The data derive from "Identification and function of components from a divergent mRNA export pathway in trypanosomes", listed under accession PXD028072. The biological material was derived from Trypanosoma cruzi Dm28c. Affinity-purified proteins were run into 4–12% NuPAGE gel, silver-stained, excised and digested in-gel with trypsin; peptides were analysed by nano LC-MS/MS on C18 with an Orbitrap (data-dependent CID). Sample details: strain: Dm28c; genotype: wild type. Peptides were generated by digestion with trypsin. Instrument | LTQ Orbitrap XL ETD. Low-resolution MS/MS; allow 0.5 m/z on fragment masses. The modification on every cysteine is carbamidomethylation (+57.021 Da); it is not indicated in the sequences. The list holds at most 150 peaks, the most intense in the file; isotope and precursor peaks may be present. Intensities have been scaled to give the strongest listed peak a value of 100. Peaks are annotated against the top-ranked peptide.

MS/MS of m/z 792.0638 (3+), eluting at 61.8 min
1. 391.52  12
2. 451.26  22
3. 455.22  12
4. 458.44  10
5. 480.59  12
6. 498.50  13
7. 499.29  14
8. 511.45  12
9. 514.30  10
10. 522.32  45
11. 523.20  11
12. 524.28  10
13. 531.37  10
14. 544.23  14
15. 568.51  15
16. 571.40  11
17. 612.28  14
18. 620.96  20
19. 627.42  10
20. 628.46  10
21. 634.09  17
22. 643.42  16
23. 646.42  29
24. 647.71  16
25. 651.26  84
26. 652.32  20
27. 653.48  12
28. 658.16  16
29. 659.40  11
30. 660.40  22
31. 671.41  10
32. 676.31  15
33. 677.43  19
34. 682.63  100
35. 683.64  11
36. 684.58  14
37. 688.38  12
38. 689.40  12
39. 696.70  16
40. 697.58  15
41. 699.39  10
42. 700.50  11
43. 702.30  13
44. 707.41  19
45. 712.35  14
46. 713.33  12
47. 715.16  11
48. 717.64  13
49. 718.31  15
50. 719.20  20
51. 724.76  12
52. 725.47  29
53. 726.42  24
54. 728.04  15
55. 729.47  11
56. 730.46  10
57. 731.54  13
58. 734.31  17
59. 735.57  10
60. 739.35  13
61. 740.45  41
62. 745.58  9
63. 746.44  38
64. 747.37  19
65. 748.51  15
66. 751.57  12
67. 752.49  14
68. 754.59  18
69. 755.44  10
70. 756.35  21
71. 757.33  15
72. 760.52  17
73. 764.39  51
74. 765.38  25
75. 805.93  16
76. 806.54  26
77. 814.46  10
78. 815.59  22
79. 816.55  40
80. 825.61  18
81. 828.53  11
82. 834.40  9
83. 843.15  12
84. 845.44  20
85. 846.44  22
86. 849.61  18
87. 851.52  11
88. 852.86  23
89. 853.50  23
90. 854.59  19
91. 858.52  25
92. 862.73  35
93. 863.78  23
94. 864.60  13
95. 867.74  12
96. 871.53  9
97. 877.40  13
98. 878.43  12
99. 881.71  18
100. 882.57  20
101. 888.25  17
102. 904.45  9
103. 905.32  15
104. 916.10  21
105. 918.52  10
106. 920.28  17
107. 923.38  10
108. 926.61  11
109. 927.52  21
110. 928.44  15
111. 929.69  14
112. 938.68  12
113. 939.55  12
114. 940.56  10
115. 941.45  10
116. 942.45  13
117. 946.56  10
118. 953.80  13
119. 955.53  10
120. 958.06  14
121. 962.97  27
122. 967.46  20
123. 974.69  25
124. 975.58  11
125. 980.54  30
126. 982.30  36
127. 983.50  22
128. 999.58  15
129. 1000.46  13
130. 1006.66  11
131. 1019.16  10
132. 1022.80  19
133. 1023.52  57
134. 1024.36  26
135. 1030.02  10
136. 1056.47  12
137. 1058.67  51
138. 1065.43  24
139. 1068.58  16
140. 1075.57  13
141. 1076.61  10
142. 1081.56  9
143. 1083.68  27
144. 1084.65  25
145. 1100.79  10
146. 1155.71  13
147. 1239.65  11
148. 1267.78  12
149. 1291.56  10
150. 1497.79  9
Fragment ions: 451.26 y_3; 522.32 y_4; 651.26 y_5; 764.39 y_6; 877.40 y_7; 1006.66 y_8; 1291.56 y_11; 646.42 y_11++; 938.68 y_16++; 1023.52 y_18++; 499.29 b_6; 612.28 b_7; 725.47 b_8; 853.50 b_9; 982.30 b_10; 1083.68 b_11; 1267.78 b_13; 1497.79 b_15; 805.93 b_16++; 862.73 b_17++; 816.55 y_14-H2O++; 740.45 b_15-H2O++; 1100.79 b_21++ or y_20-H2O++; 523.20 y_4 M+1; 652.32 y_5 M+1; 765.38 y_6 M+1; 983.50 b_10 M+1
First choice: VGGDGILLQETPSTELLEAM[Oxidation]ER (0.99)
Mods: oxidation on M20; Molecular formula: C100H168N26O38S; Mass error: -1.6 ppm; Intensity explained: 27%; Cleavages seen: 14 of 21; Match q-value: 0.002; Source protein: Nuclear pore protein (TCDM_08273, V5BCK1); Location: 629-650; Taxon: Trypanosoma cruzi